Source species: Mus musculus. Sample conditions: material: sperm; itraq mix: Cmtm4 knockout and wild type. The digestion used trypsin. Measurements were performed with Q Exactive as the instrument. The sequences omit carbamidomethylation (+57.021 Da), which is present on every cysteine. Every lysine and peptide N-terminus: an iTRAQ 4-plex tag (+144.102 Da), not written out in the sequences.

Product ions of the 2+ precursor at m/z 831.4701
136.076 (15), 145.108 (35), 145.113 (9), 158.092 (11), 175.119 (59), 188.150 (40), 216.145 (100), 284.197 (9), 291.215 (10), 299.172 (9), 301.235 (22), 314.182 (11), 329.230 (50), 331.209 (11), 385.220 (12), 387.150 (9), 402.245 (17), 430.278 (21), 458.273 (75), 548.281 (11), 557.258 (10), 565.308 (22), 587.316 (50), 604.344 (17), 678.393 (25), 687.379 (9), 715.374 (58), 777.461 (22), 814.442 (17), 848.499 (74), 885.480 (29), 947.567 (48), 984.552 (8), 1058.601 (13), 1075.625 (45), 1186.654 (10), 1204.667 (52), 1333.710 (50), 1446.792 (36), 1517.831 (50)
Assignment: AIEEQVAVIYAGVR (prob. 0.99)
PTMs: only the fixed ones | Intensity explained: 92% | Protein match: ATP synthase F(1) complex subunit alpha, mitochondrial (Atp5f1a, Q03265) | Measured neutral mass: 1660.926 Da | Termini: one end was not made by the enzyme | Order not shown by the fragments: G12-V13
Fragment matches:
216.145,b(1)
458.273,b(3)
848.499,y(8)
175.119,y(1)
715.374,b(5)
1204.667,y(11)
587.316,b(4)
1333.710,y(12)
329.230,b(2)
947.567,y(9)
1075.625,y(10)
188.150,a(1)
1446.792,y(13)
145.108,tag ion
885.480,b(7)
678.393,y(6)
777.461,y(7)
301.235,a(2)
565.308,y(5)
430.278,a(3)
814.442,b(6)
402.245,y(4)
136.076,imm(Y)
1058.601,y(10)-NH3
385.220,y(4)-NH3
314.182,y(3)-NH3
158.092,y(1)-NH3
548.281,y(5)-NH3
331.209,y(3)
1186.654,y(11)-H2O
387.150,int. EEQ
284.197,int. AVI
687.379,a(5)
299.172,int. QVA
984.552,b(8)